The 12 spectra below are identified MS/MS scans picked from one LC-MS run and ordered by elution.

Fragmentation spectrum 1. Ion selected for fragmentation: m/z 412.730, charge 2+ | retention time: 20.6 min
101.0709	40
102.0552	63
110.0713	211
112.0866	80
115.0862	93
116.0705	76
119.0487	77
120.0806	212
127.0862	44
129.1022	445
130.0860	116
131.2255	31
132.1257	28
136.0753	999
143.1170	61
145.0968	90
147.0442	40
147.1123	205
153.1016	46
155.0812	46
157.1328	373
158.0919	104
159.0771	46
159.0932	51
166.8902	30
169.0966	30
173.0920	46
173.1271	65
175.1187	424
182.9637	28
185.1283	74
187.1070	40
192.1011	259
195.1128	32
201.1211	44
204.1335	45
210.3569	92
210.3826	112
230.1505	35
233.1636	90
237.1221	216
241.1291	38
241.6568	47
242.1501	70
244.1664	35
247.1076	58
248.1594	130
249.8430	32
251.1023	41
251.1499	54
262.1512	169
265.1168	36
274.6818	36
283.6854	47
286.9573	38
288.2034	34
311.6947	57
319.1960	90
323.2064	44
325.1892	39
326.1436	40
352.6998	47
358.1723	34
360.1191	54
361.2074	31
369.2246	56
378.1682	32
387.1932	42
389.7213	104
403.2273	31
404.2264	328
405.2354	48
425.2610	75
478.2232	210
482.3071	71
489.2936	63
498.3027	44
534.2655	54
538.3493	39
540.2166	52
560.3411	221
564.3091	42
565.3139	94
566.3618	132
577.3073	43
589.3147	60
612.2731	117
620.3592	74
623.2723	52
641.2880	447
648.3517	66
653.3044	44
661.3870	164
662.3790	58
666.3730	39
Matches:
  YTAGLATK: almost certain, 99%
Elemental formula: C37H61N9O12
Monoisotopic mass: 823.4440 Da
Observed mass: 823.445 Da
Order taken from the database: A3-L5
What each peak is: 147.11 y1, 248.16 y2, 319.20 y3, 560.34 y6, 661.39 y7, 265.12 b2, 129.10 y1-H2O, 130.09 y1-NH3, 230.15 y2-H2O, 247.11 b2-H2O, 237.12 a2, 242.15 internal AGL, 136.08 Imm-Y

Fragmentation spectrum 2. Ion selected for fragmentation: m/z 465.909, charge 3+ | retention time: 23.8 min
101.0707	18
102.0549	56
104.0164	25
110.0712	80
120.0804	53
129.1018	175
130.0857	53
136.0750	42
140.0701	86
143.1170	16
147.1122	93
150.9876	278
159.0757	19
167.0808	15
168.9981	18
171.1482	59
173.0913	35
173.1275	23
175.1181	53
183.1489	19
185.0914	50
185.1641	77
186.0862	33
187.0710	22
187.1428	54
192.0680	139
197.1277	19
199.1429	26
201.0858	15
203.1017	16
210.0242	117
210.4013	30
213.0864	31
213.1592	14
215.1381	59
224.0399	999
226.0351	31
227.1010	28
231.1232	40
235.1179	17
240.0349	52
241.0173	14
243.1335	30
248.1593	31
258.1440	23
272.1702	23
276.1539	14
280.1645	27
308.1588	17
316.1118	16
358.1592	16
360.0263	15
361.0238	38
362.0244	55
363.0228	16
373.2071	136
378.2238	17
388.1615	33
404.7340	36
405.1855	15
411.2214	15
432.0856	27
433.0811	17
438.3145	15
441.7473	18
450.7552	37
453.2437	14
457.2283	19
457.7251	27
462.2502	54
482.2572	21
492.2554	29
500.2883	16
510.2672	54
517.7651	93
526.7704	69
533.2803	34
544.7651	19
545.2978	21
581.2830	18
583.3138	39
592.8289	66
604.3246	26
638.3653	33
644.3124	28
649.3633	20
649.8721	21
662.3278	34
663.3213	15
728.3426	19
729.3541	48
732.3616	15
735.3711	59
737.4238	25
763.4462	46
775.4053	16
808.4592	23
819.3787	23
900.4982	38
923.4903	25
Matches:
  ETLEDAVKHPEK: almost certain, 99%
Elemental formula: C60H98N16O22
Monoisotopic mass: 1394.7042 Da
Observed mass: 1394.705 Da
Order taken from the database: E1-T2
What each peak is: 147.11 y1, 276.15 y2, 373.21 y3, 510.27 y4, 638.37 y5, 737.42 y6, 808.46 y7, 404.73 y7^2, 923.49 y8, 462.25 y8^2, 526.77 y9^2, 583.31 y10^2, 129.10 y1-H2O, 130.09 y1-NH3, 258.14 y2-H2O, 492.26 y4-H2O, 453.24 y8-H2O^2, 517.77 y9-H2O^2, 213.09 b2-H2O, 102.05 a1, 203.10 a2, 316.11 internal EDA, 358.16 internal LED, 110.07 Imm-H

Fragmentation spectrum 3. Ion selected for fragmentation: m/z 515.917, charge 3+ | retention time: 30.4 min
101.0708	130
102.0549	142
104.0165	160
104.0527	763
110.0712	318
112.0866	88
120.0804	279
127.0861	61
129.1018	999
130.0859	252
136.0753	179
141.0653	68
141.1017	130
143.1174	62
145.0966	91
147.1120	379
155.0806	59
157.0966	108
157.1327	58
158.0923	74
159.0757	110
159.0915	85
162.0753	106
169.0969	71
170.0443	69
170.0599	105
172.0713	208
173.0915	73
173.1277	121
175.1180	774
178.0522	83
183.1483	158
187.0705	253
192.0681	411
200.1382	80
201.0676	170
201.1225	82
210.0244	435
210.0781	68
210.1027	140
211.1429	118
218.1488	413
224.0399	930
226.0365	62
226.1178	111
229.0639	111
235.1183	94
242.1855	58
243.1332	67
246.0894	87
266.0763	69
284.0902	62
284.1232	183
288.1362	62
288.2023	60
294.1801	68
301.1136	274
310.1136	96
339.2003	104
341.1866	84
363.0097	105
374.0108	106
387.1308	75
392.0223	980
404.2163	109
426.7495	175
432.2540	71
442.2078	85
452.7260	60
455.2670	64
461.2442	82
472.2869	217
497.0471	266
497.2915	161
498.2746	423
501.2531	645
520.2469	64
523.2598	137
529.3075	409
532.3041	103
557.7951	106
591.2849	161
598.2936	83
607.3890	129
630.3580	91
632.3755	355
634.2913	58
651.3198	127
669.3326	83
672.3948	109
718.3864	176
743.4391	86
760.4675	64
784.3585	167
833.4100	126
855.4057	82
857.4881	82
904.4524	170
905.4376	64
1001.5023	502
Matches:
  MNGELPADWKADAK: almost certain, 99%
Elemental formula: C67H104N18O22S
Monoisotopic mass: 1544.7293 Da
Observed mass: 1544.729 Da
Order taken from the database: M1-N2, G3-E4, A11-D12
What each peak is: 147.11 y1, 218.15 y2, 404.22 y4, 532.30 y5, 718.39 y6, 833.41 y7, 904.45 y8, 452.73 y8^2, 1001.50 y9, 501.25 y9^2, 557.80 y10^2, 246.09 b2, 129.10 y1-H2O, 130.09 y1-NH3, 200.14 y2-H2O, 201.12 y2-NH3, 229.06 b2-NH3, 284.12 internal PAD, 301.11 internal NGE, 598.29 internal PADWK, 669.33 internal PADWKA, 102.05 Imm-E, 104.05 Imm-M, 159.09 Imm-W

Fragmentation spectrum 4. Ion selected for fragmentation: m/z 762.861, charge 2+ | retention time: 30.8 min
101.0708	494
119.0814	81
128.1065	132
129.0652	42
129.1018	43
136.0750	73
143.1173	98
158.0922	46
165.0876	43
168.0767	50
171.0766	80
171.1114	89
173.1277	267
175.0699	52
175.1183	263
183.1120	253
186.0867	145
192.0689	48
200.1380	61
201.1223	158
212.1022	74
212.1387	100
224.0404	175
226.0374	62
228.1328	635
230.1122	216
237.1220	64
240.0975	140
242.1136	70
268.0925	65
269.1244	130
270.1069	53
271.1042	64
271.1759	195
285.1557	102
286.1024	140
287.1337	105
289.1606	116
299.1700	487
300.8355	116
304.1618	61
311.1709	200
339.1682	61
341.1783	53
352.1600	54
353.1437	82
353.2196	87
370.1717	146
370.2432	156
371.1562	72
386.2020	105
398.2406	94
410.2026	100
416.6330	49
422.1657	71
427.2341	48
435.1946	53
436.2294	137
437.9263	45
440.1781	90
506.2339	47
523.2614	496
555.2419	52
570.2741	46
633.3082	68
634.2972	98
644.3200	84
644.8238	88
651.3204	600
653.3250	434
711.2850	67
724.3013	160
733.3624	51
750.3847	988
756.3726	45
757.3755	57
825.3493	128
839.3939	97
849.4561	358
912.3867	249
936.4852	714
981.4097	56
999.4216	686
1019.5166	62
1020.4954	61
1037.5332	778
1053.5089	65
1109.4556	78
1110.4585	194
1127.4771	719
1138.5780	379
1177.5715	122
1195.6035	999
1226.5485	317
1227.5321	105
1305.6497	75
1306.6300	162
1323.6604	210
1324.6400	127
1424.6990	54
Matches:
  GGLAVQSSTGTMMER: almost certain, 99%
Elemental formula: C60H105N19O23S2
Monoisotopic mass: 1523.7072 Da
Observed mass: 1523.707 Da
Order taken from the database: G1-L3, G10-M12
What each peak is: 175.12 y1, 304.16 y2, 435.19 y3, 724.30 y6, 825.35 y7, 912.39 y8, 999.42 y9, 1127.48 y10, 1226.55 y11, 228.13 b3, 299.17 b4, 398.24 b5, 158.09 y1-NH3, 287.13 y2-NH3, 981.41 y9-H2O, 1109.46 y10-H2O, 1110.46 y10-NH3, 555.24 y10-H2O^2, 200.14 a3, 271.18 a4, 370.24 a5, 101.07 Imm-Q
Further peaks fit a co-eluting peptide: VTQGTTSVVQSFNR/2 at m/z 762.39, with 201.12 b2, 289.16 y2, 386.20 b4, 436.23 y3, 523.26 y4, 651.32 y5, 750.38 y6, 849.46 y7, 936.49 y8, 1037.53 y9, 1138.58 y10, 1195.60 y11, 1323.66 y12, 1424.70 y13

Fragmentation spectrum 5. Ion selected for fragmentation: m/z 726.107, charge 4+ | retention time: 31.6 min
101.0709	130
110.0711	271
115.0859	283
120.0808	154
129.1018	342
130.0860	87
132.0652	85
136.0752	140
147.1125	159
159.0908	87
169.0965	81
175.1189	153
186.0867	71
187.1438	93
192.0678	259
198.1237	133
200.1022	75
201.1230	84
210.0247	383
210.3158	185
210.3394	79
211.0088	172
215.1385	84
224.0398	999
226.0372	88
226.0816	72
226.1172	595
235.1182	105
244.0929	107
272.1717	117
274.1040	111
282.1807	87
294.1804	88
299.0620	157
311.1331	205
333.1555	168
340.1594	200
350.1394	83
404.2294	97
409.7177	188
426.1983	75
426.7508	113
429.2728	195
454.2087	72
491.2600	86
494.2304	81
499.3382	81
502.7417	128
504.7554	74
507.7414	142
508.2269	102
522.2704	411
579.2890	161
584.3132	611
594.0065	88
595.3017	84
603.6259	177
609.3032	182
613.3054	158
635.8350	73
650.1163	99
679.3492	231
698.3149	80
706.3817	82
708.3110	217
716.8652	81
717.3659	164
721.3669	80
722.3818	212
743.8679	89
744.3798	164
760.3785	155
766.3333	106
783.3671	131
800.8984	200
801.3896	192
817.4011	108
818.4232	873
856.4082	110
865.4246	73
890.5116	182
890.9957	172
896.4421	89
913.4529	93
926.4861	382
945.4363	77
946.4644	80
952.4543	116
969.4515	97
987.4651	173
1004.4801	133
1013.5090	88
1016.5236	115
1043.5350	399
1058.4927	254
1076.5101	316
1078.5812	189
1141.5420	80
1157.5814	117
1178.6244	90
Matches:
  LTFNHFGSTAPQNESLNPQPHPTNPR: almost certain, 99%
Elemental formula: C127H189N39O40
Monoisotopic mass: 2900.3954 Da
Observed mass: 2900.399 Da
Order taken from the database: L1-T2, F3-H5, S8-A10, P11-Q12, P18-Q19, P22-N24
What each peak is: 175.12 y1, 272.17 y2, 584.31 y5, 721.37 y6, 818.42 y7, 409.72 y7^2, 1043.54 y9, 522.27 y9^2, 1157.58 y10, 579.29 y10^2, 635.84 y11^2, 679.35 y12^2, 743.87 y13^2, 800.90 y14^2, 913.45 y16^2, 609.30 y16^3, 896.44 y24^3, 215.14 b2, 613.31 b5, 760.38 b6, 817.40 b7, 1076.51 b10, 801.39 y7-NH3, 856.41 y15-NH3^2, 595.30 b5-H2O, 987.47 b9-H2O, 494.23 b9-H2O^2, 1058.49 b10-H2O, 969.45 b18-H2O^2, 187.14 a2, 340.16 internal PQN, 101.07 Imm-Q, 110.07 Imm-H, 120.08 Imm-F

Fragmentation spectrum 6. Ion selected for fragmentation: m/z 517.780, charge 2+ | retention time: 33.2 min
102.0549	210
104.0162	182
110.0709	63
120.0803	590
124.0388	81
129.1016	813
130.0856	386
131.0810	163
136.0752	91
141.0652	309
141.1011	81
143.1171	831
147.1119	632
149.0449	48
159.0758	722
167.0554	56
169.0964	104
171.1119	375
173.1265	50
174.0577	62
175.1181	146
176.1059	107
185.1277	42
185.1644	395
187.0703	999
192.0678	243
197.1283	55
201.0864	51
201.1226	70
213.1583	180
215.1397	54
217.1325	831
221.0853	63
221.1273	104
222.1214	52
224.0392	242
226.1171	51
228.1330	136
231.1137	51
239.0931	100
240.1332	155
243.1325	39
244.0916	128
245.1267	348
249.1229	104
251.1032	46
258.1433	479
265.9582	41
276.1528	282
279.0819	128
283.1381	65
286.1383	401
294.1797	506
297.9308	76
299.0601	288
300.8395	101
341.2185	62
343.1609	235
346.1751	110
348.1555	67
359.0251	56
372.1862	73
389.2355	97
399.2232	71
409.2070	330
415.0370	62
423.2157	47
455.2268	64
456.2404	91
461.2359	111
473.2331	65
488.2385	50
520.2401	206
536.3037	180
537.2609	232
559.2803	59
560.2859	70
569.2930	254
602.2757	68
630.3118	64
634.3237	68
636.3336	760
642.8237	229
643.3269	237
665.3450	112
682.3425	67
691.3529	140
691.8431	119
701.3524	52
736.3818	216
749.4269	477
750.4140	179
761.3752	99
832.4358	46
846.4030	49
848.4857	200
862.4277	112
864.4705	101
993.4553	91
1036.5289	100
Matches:
  GEVIVQDFK: almost certain, 99%
Elemental formula: C47H75N11O15
Monoisotopic mass: 1033.5444 Da
Observed mass: 1033.545 Da
Order taken from the database: G1-E2
What each peak is: 147.11 y1, 294.18 y2, 409.21 y3, 537.26 y4, 636.33 y5, 848.49 y7, 187.07 b2, 286.14 b3, 399.22 b4, 129.10 y1-H2O, 130.09 y1-NH3, 520.24 y4-NH3, 159.08 a2, 258.14 a3, 341.22 internal IVQ, 343.16 internal VQD, 456.24 internal IVQD, 102.05 Imm-E, 120.08 Imm-F
Further peaks fit a co-eluting peptide: VAPFTGDKAEFIEK/3 at m/z 517.94, with 171.11 b2, 276.15 y2, 389.24 y3, 536.30 y4, 665.35 y5, 736.38 y6, 1036.53 y9

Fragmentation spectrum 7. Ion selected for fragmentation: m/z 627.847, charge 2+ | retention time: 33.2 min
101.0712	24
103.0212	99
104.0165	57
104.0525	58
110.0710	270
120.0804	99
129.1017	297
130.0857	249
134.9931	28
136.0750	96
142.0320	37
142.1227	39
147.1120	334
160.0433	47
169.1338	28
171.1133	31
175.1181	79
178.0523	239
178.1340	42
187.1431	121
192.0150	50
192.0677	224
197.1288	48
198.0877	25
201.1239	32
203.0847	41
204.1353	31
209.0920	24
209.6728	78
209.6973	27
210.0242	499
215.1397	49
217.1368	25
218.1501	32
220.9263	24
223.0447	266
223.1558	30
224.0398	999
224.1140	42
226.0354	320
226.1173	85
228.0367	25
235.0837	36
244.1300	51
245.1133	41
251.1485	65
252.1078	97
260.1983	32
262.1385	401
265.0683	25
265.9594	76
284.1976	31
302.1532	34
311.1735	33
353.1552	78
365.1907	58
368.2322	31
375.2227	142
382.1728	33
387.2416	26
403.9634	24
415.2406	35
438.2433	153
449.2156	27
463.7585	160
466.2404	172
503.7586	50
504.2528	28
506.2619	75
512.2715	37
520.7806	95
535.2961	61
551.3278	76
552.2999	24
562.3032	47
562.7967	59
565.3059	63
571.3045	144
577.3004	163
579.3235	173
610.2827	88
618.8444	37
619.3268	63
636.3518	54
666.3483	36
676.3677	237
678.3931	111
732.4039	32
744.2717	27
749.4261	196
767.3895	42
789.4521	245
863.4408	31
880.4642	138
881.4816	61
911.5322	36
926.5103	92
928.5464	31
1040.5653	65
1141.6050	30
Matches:
  ITNHLVAMIDK: almost certain, 99%
Elemental formula: C55H95N15O16S
Monoisotopic mass: 1253.6802 Da
Observed mass: 1253.679 Da
Order taken from the database: none
What each peak is: 147.11 y1, 262.14 y2, 375.22 y3, 506.26 y4, 577.30 y5, 676.37 y6, 789.45 y7, 926.51 y8, 463.76 y8^2, 520.78 y9^2, 1141.61 y10, 571.30 y10^2, 215.14 b2, 466.24 b4, 579.32 b5, 678.39 b6, 749.43 b7, 880.46 b8, 129.10 y1-H2O, 130.09 y1-NH3, 244.13 y2-H2O, 245.11 y2-NH3, 512.27 y9-NH3^2, 562.80 y10-NH3^2, 197.13 b2-H2O, 311.17 b3-H2O, 449.22 b4-NH3, 562.30 b5-NH3, 732.40 b7-NH3, 863.44 b8-NH3, 187.14 a2, 438.24 a4, 551.33 a5, 618.84 precursor-H2O^2, 619.33 precursor-NH3^2, 171.11 internal VA, 203.08 internal AM, 223.16 internal HL-CO, 224.11 internal NH-CO, 251.15 internal HL, 252.11 internal NH, 284.20 internal LVA, 302.15 internal VAM, 353.16 internal TNH, 365.19 internal NHL, 104.05 Imm-M, 110.07 Imm-H

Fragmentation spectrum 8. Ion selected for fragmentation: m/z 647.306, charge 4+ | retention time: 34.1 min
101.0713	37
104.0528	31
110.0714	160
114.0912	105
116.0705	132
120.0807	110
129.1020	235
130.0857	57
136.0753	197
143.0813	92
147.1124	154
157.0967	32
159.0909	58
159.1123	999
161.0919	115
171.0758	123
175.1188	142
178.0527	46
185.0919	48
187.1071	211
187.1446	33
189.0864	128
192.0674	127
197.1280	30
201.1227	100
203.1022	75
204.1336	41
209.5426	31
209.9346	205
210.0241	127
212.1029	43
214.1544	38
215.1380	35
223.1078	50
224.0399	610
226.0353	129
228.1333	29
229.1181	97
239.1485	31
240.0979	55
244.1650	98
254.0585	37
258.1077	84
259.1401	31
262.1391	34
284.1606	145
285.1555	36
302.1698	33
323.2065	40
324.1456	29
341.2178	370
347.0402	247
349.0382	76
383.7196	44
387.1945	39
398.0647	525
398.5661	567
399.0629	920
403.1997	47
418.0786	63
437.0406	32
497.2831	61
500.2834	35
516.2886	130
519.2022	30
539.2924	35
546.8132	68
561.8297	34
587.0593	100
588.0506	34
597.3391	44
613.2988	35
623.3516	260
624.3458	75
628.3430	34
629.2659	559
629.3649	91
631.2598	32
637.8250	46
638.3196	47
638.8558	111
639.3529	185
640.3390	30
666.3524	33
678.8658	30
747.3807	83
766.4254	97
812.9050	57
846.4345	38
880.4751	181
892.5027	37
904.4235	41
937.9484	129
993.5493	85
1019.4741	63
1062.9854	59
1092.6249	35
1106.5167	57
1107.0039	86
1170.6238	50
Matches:
  SVSAFGYSYMHWYQQKPGQPPK: highly likely, 90%
Elemental formula: C121H168N30O32S
Monoisotopic mass: 2585.2162 Da
Observed mass: 2585.195 Da
Order taken from the database: S1-V2, S3-G6, S8-Y9, H11-W12, Y13-K16, P17-Q19
What each peak is: 147.11 y1, 244.17 y2, 341.22 y3, 623.35 y6, 1170.62 y10, 747.38 y12^2, 812.91 y13^2, 937.95 y15^2, 1019.47 y16^2, 187.11 b2, 129.10 y1-H2O, 130.09 y1-NH3, 323.21 y3-H2O, 159.11 a2, 519.20 internal SYMH, 101.07 Imm-Q, 104.05 Imm-M, 110.07 Imm-H, 120.08 Imm-F, 136.08 Imm-Y, 159.09 Imm-W

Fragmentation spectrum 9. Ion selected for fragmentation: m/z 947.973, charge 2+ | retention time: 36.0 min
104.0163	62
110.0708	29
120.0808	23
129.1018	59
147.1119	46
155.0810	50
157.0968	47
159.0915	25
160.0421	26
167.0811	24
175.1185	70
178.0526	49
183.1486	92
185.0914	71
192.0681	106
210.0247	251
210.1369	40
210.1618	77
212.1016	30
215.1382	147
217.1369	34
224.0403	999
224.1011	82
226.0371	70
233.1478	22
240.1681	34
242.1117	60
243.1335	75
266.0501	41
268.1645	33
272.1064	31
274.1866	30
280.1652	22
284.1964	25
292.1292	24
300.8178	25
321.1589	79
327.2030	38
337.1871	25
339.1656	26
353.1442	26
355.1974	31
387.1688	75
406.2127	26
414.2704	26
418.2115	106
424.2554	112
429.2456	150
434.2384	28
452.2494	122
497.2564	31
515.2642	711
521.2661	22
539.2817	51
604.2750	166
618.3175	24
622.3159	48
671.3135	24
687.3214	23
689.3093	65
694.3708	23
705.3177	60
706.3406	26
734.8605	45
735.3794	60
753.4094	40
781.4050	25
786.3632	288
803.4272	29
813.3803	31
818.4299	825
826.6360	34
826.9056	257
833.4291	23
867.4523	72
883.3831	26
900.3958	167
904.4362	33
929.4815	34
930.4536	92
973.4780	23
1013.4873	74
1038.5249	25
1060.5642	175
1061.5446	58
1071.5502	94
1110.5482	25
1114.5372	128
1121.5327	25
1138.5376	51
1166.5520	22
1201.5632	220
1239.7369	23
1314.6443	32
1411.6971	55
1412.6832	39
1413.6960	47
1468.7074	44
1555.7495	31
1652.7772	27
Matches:
  LEPSGPISTINPC[+71.0371]PPC[+71.0371]K: highly likely, 90%
Observed mass: 1893.931 Da
What each peak is: 147.11 y1, 321.16 y2, 418.21 y3, 515.26 y4, 689.31 y5, 786.36 y6, 900.40 y7, 1013.49 y8, 1114.54 y9, 1201.56 y10, 1314.64 y11, 1411.70 y12, 706.34 y12^2, 1468.71 y13, 734.86 y13^2, 1555.75 y14, 1652.78 y15, 826.91 y15^2, 243.13 b2, 694.37 b7, 781.41 b8, 129.10 y1-H2O, 883.38 y7-NH3, 215.14 a2, 753.41 a8, 224.10 internal PSG-H2O, 242.11 internal PSG, 268.16 internal GPI, 339.17 internal PSGP, 355.20 internal SGPI, 452.25 internal PSGPI, 539.28 internal PSGPIS

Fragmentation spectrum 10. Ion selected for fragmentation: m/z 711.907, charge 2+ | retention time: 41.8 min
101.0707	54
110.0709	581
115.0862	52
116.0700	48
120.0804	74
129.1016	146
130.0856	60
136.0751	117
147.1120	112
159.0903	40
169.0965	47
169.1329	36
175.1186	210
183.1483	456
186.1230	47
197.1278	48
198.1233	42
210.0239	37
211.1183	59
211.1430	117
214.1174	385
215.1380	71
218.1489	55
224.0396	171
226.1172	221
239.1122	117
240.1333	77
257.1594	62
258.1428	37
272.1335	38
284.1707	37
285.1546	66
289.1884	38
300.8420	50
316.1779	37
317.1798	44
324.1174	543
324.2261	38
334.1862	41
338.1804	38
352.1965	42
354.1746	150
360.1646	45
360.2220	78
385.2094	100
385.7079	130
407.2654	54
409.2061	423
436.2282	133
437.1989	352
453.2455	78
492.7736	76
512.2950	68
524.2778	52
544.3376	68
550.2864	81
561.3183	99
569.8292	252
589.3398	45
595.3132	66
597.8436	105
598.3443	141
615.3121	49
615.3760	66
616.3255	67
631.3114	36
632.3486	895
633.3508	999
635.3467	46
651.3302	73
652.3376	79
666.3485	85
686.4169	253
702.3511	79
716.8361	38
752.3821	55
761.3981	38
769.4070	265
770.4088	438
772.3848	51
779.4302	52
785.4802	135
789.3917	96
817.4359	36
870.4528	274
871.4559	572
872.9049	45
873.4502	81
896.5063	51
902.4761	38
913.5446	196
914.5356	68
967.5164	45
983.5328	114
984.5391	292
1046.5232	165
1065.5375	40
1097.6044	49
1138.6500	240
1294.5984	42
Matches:
  GGVAPQQVAAAIAAAK: almost certain, 99%
Elemental formula: C62H107N19O19
Monoisotopic mass: 1421.7991 Da
Observed mass: 1421.799 Da
Order taken from the database: G1-V3, P5-Q6, A11-I12
What each peak is: 147.11 y1, 218.15 y2, 289.19 y3, 360.22 y4, 544.34 y6, 615.38 y7, 686.42 y8, 785.48 y9, 913.54 y10, 1138.65 y12, 569.83 y12^2, 214.12 b3, 285.15 b4, 129.10 y1-H2O, 130.09 y1-NH3, 896.51 y10-NH3, 561.32 y12-NH3^2, 186.12 a3, 257.16 a4, 101.07 Imm-Q

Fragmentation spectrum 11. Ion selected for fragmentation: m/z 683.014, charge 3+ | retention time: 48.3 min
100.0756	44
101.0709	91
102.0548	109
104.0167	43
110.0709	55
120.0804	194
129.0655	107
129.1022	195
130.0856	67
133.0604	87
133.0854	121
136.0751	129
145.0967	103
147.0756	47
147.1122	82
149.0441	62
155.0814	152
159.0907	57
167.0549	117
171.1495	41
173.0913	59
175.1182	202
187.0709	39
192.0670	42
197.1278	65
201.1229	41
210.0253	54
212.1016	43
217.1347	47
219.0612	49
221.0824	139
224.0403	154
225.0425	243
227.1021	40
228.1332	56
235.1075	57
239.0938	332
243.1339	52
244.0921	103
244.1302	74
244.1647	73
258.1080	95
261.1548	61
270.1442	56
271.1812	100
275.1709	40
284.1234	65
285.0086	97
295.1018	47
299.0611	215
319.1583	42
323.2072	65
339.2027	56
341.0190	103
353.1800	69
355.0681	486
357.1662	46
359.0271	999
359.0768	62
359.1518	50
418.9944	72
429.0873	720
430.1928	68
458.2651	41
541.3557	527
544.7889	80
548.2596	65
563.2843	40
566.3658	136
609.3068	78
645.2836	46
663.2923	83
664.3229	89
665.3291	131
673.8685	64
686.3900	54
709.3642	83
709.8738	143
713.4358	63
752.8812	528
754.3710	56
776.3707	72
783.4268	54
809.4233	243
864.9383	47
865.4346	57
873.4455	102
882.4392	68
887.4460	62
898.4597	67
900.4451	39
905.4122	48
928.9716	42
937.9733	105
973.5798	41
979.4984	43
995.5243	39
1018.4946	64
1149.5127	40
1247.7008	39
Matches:
  ATEQISSLEMMAVDPLRR: almost certain, 99%
Elemental formula: C85H147N25O29S2
Monoisotopic mass: 2046.0238 Da
Observed mass: 2046.020 Da
Order taken from the database: A1-T2, S7-L8, M10-D14, P15-R17
What each peak is: 175.12 y1, 541.36 y4, 271.18 y4^2, 544.79 y9^2, 609.31 y10^2, 709.36 y12^2, 752.88 y13^2, 809.42 y14^2, 873.45 y15^2, 937.97 y16^2, 173.09 b2, 430.19 b4, 864.94 y15-NH3^2, 928.97 y16-H2O^2, 979.50 y17-H2O^2, 155.08 b2-H2O, 284.12 b3-H2O, 145.10 a2, 359.15 internal TEQ, 101.07 Imm-Q, 102.05 Imm-E, 865.43 y15-NH3^2 M+1

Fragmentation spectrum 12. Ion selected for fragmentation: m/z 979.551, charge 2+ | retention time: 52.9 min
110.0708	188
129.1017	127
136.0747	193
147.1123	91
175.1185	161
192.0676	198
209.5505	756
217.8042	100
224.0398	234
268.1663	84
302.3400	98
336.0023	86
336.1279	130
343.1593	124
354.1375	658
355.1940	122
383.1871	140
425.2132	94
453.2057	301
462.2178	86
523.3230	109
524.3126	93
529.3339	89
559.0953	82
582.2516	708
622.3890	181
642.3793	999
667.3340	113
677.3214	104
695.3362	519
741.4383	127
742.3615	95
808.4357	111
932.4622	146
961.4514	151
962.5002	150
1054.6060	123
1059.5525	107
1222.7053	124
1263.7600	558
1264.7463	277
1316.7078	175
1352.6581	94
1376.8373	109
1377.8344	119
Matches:
  SEHVELPIAQLVPGDIIK: highly likely, 90%
Elemental formula: C89H148N22O27
Monoisotopic mass: 1957.0884 Da
Observed mass: 1957.087 Da
Order taken from the database: S1-H3, P7-L11, P13-I17
What each peak is: 147.11 y1, 642.38 y6, 741.44 y7, 1263.76 y12, 1376.84 y13, 354.14 b3, 453.21 b4, 582.25 b5, 695.34 b6, 1316.71 b12, 129.10 y1-H2O, 336.13 b3-H2O, 677.32 b6-H2O, 425.21 a4, 667.33 a6, 383.19 internal PGDI, 523.32 internal PIAQL, 622.39 internal PIAQLV, 110.07 Imm-H, 1377.83 y13 M+1

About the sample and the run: The digest was prepared with trypsin. The peptides were measured on Q Exactive HF.